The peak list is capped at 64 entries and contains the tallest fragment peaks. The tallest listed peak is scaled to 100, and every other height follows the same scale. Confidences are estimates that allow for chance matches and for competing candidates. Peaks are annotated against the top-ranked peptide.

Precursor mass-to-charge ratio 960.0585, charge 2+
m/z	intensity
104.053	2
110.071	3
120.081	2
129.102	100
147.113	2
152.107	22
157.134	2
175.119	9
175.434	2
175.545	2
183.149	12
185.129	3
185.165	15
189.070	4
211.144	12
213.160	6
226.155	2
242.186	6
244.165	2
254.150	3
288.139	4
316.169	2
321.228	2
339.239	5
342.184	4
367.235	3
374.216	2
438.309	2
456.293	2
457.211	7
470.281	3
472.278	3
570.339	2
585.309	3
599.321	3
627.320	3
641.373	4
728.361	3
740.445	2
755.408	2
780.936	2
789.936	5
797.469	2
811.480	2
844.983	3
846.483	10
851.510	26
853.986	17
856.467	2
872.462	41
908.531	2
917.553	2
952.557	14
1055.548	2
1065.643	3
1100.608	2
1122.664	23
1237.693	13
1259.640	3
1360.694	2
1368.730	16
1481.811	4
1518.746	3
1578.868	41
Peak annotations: 104.053 is M immonium; 157.134 is internal IA-CO; 175.119 is y1; 183.149 is internal PI-CO; 185.129 is internal IA; 185.165 is a2; 211.144 is internal PI; 213.160 is b2; 226.155 is internal KP; 242.186 is internal IK; 339.239 is internal IKP; 342.184 is internal PIM; 374.216 is y3; 438.309 is b4; 457.211 is internal PIMD; 470.281 is internal KPIM; 570.339 is y4; 627.320 is internal PIMDGL; 641.373 is y5; 780.936 is y14-H2O++; 789.936 is y14++; 844.983 is y15-H2O++; 851.510 is y7; 853.986 is y15++; 952.557 is y8; 1065.643 is y9; 1122.664 is y10; 1237.693 is y11; 1368.730 is y12; 1481.811 is y13; 1578.868 is y14
Leading candidate: VIKPIMDGLTPIAK(+68.03)QAR (confident)
Monoisotopic mass: 1918.1074 Da; Matched intensity: 53%; Backbone bonds with an ion: 13 of 16; Protein: PTS system galactitol-specific EIIC component (gatC, P69832); Residues the ladder does not order: V1-I2, P11-I12, Q15-A16

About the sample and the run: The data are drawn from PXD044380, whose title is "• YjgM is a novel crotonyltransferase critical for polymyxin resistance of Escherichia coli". The biological material was derived from Escherichia coli. Experimental condition: material: whole-cell protein; genotype: wild type; extract: crotonyl-lysine peptide enrichment. enzyme=trypsin. Fragment spectra were generated by HCD and measured on Q Exactive.